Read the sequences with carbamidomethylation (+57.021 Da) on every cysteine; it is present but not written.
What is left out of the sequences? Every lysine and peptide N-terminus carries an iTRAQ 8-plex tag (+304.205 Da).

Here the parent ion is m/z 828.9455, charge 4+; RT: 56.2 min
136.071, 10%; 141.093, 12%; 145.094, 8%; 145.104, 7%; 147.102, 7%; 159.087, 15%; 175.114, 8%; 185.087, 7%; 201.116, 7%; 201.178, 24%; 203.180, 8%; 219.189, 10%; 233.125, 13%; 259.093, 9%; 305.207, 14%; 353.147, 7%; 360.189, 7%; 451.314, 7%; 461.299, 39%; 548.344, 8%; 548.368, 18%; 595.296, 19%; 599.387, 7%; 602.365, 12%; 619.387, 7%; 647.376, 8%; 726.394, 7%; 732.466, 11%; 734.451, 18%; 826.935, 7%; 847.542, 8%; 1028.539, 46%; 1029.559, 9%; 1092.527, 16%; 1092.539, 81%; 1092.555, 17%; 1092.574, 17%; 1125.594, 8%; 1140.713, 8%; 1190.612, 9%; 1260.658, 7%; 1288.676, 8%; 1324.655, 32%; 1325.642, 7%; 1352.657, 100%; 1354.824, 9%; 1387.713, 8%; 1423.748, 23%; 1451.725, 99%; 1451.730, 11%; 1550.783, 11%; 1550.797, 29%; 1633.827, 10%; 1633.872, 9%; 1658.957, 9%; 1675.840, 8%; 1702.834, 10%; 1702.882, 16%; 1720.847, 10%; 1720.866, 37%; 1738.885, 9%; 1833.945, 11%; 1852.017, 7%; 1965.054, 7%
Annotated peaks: 548.368 = y2+, 734.451 = y3+, 847.542 = y4+, 1092.539 = b7+, 595.296 = b8++, 1352.657 = b9+, 1451.725 = b10+, 1550.797 = b11+, 1738.885 = b13+, 1965.054 = b15+, 1028.539 = b7-CH4SO+, 1125.594 = b8-CH4SO+, 1633.827 = b12-H2O+, 1720.866 = b13-H2O+, 1833.945 = b14-H2O+, 1324.655 = a9+, 360.189 = internal PYV, 619.387 = internal WK, 732.466 = internal LWK
ID: RPASNM[+15.9949]DPYVVTSLIADTTILWKP [90%]
Elemental formula: C136[13C]14H242N36[15N]2O43S; Explained intensity: 53%; Bonds covered: 10 of 23; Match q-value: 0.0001; Order not fixed by the main ion series: R1-D7, T12-S13, A16-I20, K23-P24

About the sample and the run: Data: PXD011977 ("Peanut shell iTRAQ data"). The sample was sourced from Arachis hypogaea. Sample details: run type: fraction series; material: shell; extract: high-pH reversed-phase peptide fraction; itraq channels: mixed treatment conditions. The digesting enzyme was trypsin. The experiment used TripleTOF 5600 as its mass spectrometer.